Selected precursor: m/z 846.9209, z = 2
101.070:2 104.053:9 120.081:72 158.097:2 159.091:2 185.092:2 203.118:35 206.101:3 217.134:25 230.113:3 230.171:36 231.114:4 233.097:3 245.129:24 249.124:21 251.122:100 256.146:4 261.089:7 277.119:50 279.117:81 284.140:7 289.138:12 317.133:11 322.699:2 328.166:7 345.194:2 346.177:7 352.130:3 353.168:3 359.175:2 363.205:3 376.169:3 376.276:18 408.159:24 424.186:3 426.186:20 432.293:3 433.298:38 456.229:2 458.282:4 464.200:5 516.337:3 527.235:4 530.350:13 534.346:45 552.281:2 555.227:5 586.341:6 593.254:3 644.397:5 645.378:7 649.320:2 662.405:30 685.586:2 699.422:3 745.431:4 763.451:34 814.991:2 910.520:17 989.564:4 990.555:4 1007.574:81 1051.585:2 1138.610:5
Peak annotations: 376.28 is y1; 433.30 is y2; 534.35 is y3; 662.41 is y4; 763.45 is y5; 910.52 is y6; 1007.57 is y7; 1138.61 is y8; 279.12 is b2; 426.19 is b3; 555.23 is b4; 516.34 is y3-H2O; 644.40 is y4-H2O; 645.38 is y4-NH3; 989.56 is y7-H2O; 990.56 is y7-NH3; 251.12 is a2; 527.24 is a4; 217.13 is int. PF-CO; 230.11 is int. TQ; 231.11 is int. FT-H2O; 233.10 is int. EM-CO; 245.13 is int. PF; 249.12 is int. FT; 261.09 is int. EM; 277.12 is int. FE; 328.17 is int. PFT-H2O; 346.18 is int. PFT; 376.17 is int. MPF; 408.16 is int. MFE; 101.07 is imm(Q); 104.05 is imm(M); 120.08 is imm(F); 230.17 is cleaved tag
Best candidate: FMFEMPFTQTGK[TMT6plex] [99%]
PTMs: a TMT 6/10/11-plex tag on K12 | Monoisotopic mass: 1691.8254 Da | Precursor error: +1.1 ppm | Share of listed intensity explained: 84% | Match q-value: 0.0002 | Protein's organism: Mus musculus

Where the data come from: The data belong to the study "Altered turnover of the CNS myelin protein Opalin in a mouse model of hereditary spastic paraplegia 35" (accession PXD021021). The material is from Mus musculus. The sample: material: brain myelin; mixed conditions: wild type and FA2H knockout at 6, 13 and 17 months. The proteins underwent trypsin digestion. What were the spectra measured on? LTQ Orbitrap Velos. Fragment peaks have been charge-reduced to 1+ wherever their charge could be determined.